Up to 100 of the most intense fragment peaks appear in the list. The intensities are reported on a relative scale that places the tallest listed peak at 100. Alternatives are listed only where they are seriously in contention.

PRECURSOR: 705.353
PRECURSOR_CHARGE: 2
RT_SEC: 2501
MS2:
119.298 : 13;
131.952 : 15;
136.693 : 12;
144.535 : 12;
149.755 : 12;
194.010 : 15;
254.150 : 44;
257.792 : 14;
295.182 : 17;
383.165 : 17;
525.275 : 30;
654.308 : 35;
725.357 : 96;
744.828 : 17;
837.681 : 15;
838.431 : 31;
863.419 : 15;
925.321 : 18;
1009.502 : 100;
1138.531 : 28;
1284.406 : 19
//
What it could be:
1. ASLEGNLAETENR(+6.02), high, 99%
Calculated monoisotopic mass: 1408.6890 Da; Backbone bonds with an ion: 7 of 12; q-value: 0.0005; Source protein: Keratin, type I cytoskeletal 17 (KRT17, Q04695); Taxon: Homo sapiens; Measured neutral mass: 1408.691 Da; Order not shown by the fragments: A1-L3, G5-N6, T10-E11, N12-R13
Labelled peaks: 254.15 = b3-H2O, 295.18 = y2, 525.28 = y4, 654.31 = y5, 725.36 = y6, 838.43 = y7, 1009.50 = y9, 1138.53 = y10

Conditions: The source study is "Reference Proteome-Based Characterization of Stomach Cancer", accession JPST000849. Source species: Homo sapiens. Sample details: strain: MKN-74; material: cells; health: stomach cancer; fraction: fraction 7. Proteolysis was carried out with trypsin. Measured on Q Exactive (HCD).